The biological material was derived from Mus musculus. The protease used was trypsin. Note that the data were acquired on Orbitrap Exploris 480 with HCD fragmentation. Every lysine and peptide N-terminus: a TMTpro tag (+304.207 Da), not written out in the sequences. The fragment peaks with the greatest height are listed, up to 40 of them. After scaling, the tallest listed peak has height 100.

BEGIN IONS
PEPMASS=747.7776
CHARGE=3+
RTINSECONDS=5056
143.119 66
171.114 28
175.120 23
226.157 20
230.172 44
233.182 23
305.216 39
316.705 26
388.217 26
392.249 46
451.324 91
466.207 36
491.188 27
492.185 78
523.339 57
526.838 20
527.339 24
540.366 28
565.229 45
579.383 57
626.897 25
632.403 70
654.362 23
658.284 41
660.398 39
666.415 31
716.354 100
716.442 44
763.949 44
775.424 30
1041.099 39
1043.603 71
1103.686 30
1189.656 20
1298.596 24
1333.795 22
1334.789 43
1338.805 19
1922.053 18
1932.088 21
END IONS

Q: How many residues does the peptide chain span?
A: Its length is 12 residues.

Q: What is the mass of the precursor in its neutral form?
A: The m/z less the proton mass (1.00728), all multiplied by 3, is 2240.311 Da.

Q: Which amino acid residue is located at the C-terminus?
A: K, lysine.

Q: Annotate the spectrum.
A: y1 (451.324), y2 (579.383), y3 (716.442), y8 (1189.656), b1 (392.249), b4++ (526.838), b6++ (626.897), tag ion (305.216), b4++ iso1 (527.339)

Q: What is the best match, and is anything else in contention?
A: SKLDSLASDHQK (near certain, 99%)

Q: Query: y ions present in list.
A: y1, y2, y3 and y8.

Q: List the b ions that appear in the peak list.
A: b1, b4 and b6.

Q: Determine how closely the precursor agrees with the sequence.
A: With a calculated m/z of 747.7722, the error comes to +7.3 ppm.